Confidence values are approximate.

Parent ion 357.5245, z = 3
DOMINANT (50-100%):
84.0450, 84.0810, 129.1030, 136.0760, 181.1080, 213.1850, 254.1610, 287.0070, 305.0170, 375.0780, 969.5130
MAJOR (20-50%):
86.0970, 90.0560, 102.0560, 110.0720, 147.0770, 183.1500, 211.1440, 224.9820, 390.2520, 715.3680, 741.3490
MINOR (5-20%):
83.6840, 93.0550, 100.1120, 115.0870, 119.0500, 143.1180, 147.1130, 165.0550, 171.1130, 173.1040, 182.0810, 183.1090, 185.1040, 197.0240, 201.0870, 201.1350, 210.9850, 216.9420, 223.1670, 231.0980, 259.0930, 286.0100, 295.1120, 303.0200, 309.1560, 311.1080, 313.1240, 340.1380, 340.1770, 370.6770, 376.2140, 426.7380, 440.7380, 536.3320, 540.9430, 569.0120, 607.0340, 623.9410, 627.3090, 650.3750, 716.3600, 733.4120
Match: TPRPGKNTEA (confidence 90%)
Chemical formula: C44H75N15O16
Theoretical neutral mass: 1069.5516 Da
Precursor error: +0.0 ppm
From protein: E3 ubiquitin-protein ligase UBR5 (UBR5, O95071)
Position in protein: 2515-2524
Taxon: Homo sapiens
Observed mass: 1069.552 Da
Interpreted peaks: 84.0450 E-H2O immonium; 84.0810 K-NH3 immonium; 90.0560 y1; 102.0560 E immonium; 171.1130 a2; 201.0870 y2-H2O; 376.2140 b7(2+); 426.7380 b8(2+); 716.3600 y7; 733.4120 b7-H2O; 969.5130 y9

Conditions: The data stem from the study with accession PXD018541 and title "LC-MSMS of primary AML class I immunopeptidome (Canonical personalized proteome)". Organism(s): Homo sapiens. Experimental condition: material: leukemic blasts; clinical group: acute myeloid leukemia; extract: MHC class I peptides. The analysis was done without digesting the sample with a protease. Acquisition was done on Q Exactive HF.